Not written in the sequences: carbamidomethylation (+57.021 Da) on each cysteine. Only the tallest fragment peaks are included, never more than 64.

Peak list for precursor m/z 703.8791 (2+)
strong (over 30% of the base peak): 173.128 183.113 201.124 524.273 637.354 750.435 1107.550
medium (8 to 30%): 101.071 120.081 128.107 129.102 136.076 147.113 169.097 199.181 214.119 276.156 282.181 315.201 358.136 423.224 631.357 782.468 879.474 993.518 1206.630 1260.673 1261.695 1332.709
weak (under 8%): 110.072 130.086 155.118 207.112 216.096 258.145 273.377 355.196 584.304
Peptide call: VTVNNEIITFEK (high)
Modifications: none
Calculated monoisotopic mass: 1405.7453 Da
Backbone bonds with an ion: 10 of 11
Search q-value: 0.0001
Protein match: Acetyl-CoA carboxylase (pod-2, H2L0M0)
Protein positions: 782-793
Organism: Caenorhabditis elegans
Neutral mass: 1405.744 Da
Order taken from the database: V1-T2
Assigned peaks: 120.081 imm. F, 129.102 y1-H2O, 130.086 y1-NH3, 147.113 y1, 173.128 a2, 183.113 b2-H2O, 201.124 b2, 214.119 int. VN, 258.145 y2-H2O, 276.156 y2, 282.181 b3-H2O, 358.136 int. NNE, 423.224 y3, 524.273 y4, 637.354 y5, 750.435 y6, 879.474 y7, 993.518 y8, 1107.550 y9, 1206.630 y10

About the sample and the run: Organism(s): Caenorhabditis elegans. The study asks how C. elegans encodes a learned salt concentration, and seeks neuronal targets of the kinase PKC-1. Neuron-specific proteins were biotinylated by pan-neuronal TurboID and enriched with streptavidin. Total and phosphopeptide profiles were then compared between pkc-1 loss-of-function mutants and worms expressing gain-of-function pkc-1 pan-neuronally, in triplicate. Recorded for this sample: material: whole animals, neuronal proteins labelled by TurboID; genotype: pkc-1(nj3) loss of function; pan-neuronal TurboID; time: young adult; extract: streptavidin-enriched proteins, total peptides. The proteins were cleaved with trypsin. MS/MS on Q Exactive HF, fragmentation by HCD.